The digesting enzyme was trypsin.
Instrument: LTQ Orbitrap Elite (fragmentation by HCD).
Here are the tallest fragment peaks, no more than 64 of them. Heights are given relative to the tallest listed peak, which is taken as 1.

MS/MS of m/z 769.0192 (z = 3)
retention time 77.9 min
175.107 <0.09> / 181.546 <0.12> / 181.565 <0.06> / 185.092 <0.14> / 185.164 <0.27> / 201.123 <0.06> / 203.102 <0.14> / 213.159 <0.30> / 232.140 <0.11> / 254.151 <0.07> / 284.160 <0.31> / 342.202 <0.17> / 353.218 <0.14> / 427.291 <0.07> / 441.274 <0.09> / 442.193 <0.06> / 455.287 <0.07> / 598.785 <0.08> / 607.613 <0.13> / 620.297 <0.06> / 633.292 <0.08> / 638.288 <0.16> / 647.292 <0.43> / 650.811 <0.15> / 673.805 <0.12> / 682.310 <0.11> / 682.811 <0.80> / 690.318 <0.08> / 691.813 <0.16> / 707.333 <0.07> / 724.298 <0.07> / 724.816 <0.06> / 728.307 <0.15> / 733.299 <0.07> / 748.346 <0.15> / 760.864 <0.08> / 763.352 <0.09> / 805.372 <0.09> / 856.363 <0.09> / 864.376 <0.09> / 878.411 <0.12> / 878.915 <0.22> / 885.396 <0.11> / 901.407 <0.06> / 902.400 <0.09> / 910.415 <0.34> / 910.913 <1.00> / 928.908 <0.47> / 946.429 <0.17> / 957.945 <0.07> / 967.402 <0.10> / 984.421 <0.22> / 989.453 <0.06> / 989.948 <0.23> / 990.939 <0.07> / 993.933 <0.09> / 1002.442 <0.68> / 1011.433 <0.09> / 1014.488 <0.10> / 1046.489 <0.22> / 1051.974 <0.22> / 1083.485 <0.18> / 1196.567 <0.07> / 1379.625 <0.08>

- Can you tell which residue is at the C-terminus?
  R = arginine.

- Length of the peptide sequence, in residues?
  Residues: 20.

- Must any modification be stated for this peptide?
  Affirmative: carbamidomethylation on C6 and carbamidomethylation on K11.

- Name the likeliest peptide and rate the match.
  1) TTVFSC[Carbamidomethyl]NLGEK[Carbamidomethyl]FDETTADGR	0.85

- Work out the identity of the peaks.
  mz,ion
175.107,a_2
185.092,b_2-H2O
203.102,b_2
232.140,y_2
284.160,b_3-H2O
598.785,y_10++
620.297,y_6
682.811,y_12-H2O++
691.813,y_12++
748.346,y_13++
763.352,parent-NH3+++
805.372,y_14++
864.376,y_8
885.396,y_15++
928.908,y_16++
993.933,y_17-NH3++
1002.442,y_17++
1011.433,y_9
1051.974,y_18++
1196.567,y_10